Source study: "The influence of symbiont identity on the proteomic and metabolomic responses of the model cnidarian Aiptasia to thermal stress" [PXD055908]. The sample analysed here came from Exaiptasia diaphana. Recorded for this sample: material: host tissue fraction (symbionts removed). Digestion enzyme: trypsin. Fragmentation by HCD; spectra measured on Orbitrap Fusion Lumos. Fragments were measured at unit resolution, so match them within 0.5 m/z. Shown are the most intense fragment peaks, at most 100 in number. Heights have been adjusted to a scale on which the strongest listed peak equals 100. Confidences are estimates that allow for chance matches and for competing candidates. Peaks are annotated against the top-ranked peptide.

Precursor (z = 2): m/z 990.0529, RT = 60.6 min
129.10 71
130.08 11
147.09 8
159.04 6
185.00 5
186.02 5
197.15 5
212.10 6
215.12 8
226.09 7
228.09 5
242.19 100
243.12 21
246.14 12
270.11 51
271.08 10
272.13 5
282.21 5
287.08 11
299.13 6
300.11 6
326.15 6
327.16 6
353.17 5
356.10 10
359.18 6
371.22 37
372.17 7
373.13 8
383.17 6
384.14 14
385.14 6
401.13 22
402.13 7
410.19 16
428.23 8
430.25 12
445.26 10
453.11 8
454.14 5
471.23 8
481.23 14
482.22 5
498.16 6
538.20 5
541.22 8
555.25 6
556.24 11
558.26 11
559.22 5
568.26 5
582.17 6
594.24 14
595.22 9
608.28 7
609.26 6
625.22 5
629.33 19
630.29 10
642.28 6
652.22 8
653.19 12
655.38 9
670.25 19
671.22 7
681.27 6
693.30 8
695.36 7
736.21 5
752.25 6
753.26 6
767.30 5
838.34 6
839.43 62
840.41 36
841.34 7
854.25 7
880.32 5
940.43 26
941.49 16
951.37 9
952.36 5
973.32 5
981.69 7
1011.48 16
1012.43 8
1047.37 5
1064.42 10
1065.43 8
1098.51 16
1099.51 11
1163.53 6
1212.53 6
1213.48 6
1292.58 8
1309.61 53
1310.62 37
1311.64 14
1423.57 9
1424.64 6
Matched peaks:
147.09: y1 +K
246.14: y2 +V
359.18: y3 +I
430.25: y4 +A
558.26: y5 +Q
629.33: y6 +A
839.43: y8 +PI
940.43: y9 +T
1011.48: y10 +A
1098.51: y11 +S
1212.53: y12 +N
1309.61: y13 +P
655.38: y13²⁺
1423.57: y14 +N
270.11: b2 +(+57.02)-VI
371.22: b3 +T
428.23: b4 +G
556.24: b5 +Q
670.25: b6 +N
767.30: b7 +P
228.09: y2-H2O
541.22: y5-NH3
1292.58: y13-NH3
353.17: b3-H2O
410.19: b4-H2O
538.20: b5-H2O
652.22: b6-H2O
653.19: b6-NH3
951.37: b9-NH3
129.10: a1
242.19: a2
642.28: a6
372.17: b3 M+1
559.22: y5 M+1
630.29: y6 M+1
671.22: b6 M+1
840.41: y8 M+1
941.49: y9 M+1
952.36: b9-NH3 M+1
1012.43: y10 M+1
1099.51: y11 M+1
1310.62: y13 M+1
1424.64: y14 M+1
Best hit: (+57.02)-VITGQNPNSATPIAQAIVK
Confidence: 70%
Also possible: none of these [30%]
Neutral mass: 1978.091 Da